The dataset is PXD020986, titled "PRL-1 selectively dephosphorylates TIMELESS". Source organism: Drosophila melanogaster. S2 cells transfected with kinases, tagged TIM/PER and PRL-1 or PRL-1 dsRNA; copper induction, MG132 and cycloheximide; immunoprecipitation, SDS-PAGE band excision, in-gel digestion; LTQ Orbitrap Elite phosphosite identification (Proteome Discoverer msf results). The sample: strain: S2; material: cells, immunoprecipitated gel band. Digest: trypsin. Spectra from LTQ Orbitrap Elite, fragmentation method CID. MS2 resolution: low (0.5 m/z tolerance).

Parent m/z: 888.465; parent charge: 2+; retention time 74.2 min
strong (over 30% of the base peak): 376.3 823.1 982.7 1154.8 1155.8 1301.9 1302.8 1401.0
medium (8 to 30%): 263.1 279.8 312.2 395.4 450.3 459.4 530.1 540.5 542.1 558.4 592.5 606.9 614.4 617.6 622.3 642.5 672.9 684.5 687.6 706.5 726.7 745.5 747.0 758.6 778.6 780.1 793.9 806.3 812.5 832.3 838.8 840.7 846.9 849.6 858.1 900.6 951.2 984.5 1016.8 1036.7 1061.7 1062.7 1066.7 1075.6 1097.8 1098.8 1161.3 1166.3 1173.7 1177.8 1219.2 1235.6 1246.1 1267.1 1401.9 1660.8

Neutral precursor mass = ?
Take the m/z, subtract 1.00728, multiply what remains by 2, and you get 1774.915 Da.

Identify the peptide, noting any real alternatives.
M(+15.99)DLVFGDPAVVVAAVEK - high, 99%

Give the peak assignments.
982.7 is y10, 1097.8 is y11, 1154.8 is y12, 1301.9 is y13, 1401.0 is y14, 263.1 is b2, 376.3 is b3, 1061.7 is b10, 1062.7 is b10 13C, 1155.8 is y12 13C, 1302.8 is y13 13C

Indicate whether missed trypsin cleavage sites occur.
There are none.

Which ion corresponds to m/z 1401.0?
The ion observed at m/z 1401.0 is y14. It represents the last 14 residues (VFGDPAVVVAAVEK), charge 1+.